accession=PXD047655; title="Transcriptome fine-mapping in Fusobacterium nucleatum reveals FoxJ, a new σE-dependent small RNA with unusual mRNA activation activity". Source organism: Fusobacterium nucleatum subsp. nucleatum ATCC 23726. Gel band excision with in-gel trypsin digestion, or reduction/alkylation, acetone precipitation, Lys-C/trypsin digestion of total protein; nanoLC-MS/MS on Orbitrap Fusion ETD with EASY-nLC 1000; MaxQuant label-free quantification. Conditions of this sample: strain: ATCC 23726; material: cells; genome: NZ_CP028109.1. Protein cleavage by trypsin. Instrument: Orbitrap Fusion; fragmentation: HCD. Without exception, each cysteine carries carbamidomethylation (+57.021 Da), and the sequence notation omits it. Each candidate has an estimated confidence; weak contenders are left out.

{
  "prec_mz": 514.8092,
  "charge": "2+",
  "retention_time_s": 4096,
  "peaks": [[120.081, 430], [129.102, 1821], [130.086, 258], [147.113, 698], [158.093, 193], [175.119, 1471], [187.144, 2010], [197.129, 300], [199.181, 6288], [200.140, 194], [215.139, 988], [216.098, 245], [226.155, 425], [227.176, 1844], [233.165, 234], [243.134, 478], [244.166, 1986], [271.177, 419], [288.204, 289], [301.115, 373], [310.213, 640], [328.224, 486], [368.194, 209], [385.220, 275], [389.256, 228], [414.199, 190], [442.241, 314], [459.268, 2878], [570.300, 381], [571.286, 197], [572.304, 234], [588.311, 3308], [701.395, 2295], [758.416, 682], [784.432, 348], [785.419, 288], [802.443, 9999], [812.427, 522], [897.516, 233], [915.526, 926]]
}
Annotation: y1 (175.119) | y2 (288.204) | y4 (459.268) | y5 (588.311) | y6 (701.395) | y7 (802.443) | y8 (915.526) | b2 (227.176) | b3 (328.224) | y1-NH3 (158.093) | y2-NH3 (271.177) | y3-NH3 (385.220) | y4-NH3 (442.241) | y5-H2O (570.300) | y5-NH3 (571.286) | y7-H2O (784.432) | y7-NH3 (785.419) | y8-H2O (897.516) | b3-H2O (310.213) | a2 (199.181) | IT-CO internal (187.144) | IT-H2O internal (197.129) | IT internal (215.139) | LE internal (243.134) | EGN internal (301.115) | LEGN internal (414.199)
Assignment: IITLEGNIR - 0.99
PTMs: none; Calculated monoisotopic mass: 1027.6026 Da; Matched intensity: 82%; Bonds covered: 7 of 8; Protein: Organic solvent tolerance-like N-terminal domain-containing protein (HMPREF0397_0632, D5RBP7); Position in protein: 181-189; Species: Fusobacterium nucleatum; Measured neutral mass: 1027.604 Da